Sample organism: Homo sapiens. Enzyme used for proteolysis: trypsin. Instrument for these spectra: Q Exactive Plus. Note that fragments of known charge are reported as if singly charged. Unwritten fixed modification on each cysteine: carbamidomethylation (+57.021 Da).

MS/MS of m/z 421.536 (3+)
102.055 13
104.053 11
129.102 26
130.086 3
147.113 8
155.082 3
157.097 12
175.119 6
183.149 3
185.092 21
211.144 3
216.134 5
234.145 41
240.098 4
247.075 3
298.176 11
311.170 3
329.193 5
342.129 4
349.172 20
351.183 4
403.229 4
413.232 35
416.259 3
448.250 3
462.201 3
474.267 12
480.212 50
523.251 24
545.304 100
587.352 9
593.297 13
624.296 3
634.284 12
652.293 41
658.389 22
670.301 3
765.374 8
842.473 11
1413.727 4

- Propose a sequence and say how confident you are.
  1) EAKPDELMDSK | 0.95

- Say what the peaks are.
  102.06: a(1)
104.05: Imm-M
129.10: y(1)-H2O
130.09: y(1)-NH3
147.11: y(1)
216.13: y(2)-H2O
234.15: y(2)
247.08: MD internal
311.17: b(3)-H2O
342.13: PDE internal
349.17: y(3)
462.20: y(4)-H2O
480.21: y(4)
523.25: b(5)-H2O
593.30: y(5)
652.29: b(6)-H2O
670.30: b(6)
765.37: b(7)-H2O

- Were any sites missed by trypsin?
  Zero missed sites.

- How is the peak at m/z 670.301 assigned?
  Peak at m/z 670.301, assigned b(6): the first 6 residues (EAKPDE), charge 1+.